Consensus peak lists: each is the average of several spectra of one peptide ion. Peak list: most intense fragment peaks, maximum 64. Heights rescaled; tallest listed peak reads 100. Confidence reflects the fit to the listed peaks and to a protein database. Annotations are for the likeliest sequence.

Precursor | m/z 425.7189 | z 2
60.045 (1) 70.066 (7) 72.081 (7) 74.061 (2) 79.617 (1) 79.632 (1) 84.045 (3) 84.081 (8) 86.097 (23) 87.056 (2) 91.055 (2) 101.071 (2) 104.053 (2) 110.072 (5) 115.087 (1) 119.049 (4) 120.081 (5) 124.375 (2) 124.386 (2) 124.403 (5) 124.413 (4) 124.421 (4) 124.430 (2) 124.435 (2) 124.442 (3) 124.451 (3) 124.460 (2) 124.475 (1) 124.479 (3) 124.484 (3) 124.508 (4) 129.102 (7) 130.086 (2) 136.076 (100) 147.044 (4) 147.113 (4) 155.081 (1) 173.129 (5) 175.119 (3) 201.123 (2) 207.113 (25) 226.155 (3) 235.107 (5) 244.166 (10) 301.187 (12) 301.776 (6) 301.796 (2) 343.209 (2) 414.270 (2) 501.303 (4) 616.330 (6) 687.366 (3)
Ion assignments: Imm-S (60.045), Imm-P (70.066), Imm-K-NH3 (84.081), Imm-L/I (86.097), y1-H2O+ (129.102), y1-NH3+ (130.086), Imm-Y (136.076), y1+ (147.113), int. GP (155.081), int. SL-CO (173.129), int. SL (201.123), a2+ (207.113), y2-H2O+ (226.155), b2+ (235.107), y2+ (244.166), y3+ (301.187), y4+ (414.270), y5+ (501.303), y6+ (616.330), y7+ (687.366)
Best hit: YADSLGPK 99%
Chemical formula: C38H59N9O13 | Theoretical neutral mass: 849.4232 Da | Share of listed intensity explained: 71% | Backbone bonds with an ion: 7 of 7

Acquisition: Source organism: Escherichia coli. The spectra were recorded with HCD fragmentation.